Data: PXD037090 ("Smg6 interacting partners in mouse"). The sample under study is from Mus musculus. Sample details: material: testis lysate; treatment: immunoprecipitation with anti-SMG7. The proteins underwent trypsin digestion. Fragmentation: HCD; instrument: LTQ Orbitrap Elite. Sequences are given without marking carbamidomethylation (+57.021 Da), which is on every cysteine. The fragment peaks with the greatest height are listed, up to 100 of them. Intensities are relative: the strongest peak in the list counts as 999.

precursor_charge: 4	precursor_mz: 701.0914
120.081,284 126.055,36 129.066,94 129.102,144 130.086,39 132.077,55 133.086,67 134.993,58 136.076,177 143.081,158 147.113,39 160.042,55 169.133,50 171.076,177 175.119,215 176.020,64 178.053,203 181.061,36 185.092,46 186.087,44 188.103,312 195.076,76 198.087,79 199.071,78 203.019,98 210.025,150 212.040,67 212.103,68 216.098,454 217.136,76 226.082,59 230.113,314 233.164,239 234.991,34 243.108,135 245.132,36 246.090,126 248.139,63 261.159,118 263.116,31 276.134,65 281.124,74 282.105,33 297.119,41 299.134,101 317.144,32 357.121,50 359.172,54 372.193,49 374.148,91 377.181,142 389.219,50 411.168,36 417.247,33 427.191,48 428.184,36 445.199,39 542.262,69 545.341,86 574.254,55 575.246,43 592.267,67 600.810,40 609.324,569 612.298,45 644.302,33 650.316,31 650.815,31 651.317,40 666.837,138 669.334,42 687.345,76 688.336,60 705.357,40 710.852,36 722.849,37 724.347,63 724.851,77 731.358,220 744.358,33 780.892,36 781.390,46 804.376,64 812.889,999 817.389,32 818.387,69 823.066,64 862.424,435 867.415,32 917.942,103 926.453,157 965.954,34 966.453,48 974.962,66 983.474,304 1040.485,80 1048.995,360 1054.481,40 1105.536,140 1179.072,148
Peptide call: NTTQFIMNQVYEDMRQQEKLER
Est. probability: 0.99
Modified residues: none
Formula: C118H189N35O40S2
Monoisotopic mass: 2800.3272 Da
Mass error: +3.3 ppm
Explained intensity: 72%
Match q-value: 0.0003
Protein: Coiled-coil domain-containing glutamate-rich protein 1 (Ccer1, Q9CQL2)
Measured neutral mass: 2800.336 Da
Residues the ladder does not order: N1-T2, M14-E18, L20-E21
Fragment ions: 175.119 y1; 417.247 y3; 545.341 y4; 609.324 y9++; 666.837 y10++; 731.358 y11++; 812.889 y12++; 542.262 y12+++; 862.424 y13++; 926.453 y14++; 983.474 y15++; 1048.995 y16++; 1105.536 y17++; 1179.072 y18++; 216.098 b2; 317.144 b3; 445.199 b4; 592.267 b5; 705.357 b6; 600.810 y9-NH3++; 722.849 y11-NH3++; 804.376 y12-NH3++; 917.942 y14-NH3++; 974.962 y15-NH3++; 1040.485 y16-NH3++; 198.087 b2-H2O; 199.071 b2-NH3; 299.134 b3-H2O; 427.191 b4-H2O; 575.246 b5-NH3; 687.345 b6-H2O; 688.336 b6-NH3; 818.387 b7-H2O; 188.103 a2; 212.103 internal TQ-H2O; 217.136 internal IM-CO; 230.113 internal TQ; 233.164 internal FI-CO; 243.108 internal NQ; 245.132 internal IM; 246.090 internal MN; 248.139 internal QF-CO; 261.159 internal FI; 276.134 internal QF; 359.172 internal IMN; 374.148 internal MNQ; 377.181 internal TQF; 389.219 internal QFI; 120.081 Imm-F; 136.076 Imm-Y